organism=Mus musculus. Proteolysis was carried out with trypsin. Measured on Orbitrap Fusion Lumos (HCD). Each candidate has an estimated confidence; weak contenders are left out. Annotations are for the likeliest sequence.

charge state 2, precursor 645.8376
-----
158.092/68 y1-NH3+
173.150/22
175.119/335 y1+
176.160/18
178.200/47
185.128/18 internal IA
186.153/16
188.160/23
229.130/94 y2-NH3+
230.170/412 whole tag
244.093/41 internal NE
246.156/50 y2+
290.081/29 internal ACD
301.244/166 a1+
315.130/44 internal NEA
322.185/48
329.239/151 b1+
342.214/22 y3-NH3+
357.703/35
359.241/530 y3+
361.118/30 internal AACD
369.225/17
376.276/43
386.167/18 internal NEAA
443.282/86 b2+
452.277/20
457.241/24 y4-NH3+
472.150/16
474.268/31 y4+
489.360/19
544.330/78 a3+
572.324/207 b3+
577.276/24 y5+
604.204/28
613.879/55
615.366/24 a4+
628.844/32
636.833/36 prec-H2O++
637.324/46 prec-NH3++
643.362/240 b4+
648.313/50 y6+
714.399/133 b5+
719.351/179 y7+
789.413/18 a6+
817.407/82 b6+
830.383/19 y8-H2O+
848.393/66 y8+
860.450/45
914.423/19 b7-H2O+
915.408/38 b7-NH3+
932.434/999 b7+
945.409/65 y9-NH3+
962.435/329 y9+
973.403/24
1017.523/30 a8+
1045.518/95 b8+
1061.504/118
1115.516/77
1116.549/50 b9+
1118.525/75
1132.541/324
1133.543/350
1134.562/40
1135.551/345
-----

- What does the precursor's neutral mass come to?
  The m/z less the proton mass (1.00728), all multiplied by 2, is 1289.661 Da.

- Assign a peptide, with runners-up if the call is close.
  #1 [TMT6plex]-VNEAACDIAR: very high

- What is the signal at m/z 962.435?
  The signal at m/z 962.435 corresponds to y9+, namely the last 9 residues (NEAACDIAR), charge 1+.

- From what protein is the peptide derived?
  Betaine--homocysteine S-methyltransferase 1 (Bhmt, O35490), residues 99 to 108 (other genes whose proteins hold it: 1).

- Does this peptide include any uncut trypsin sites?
  Missed sites: 0.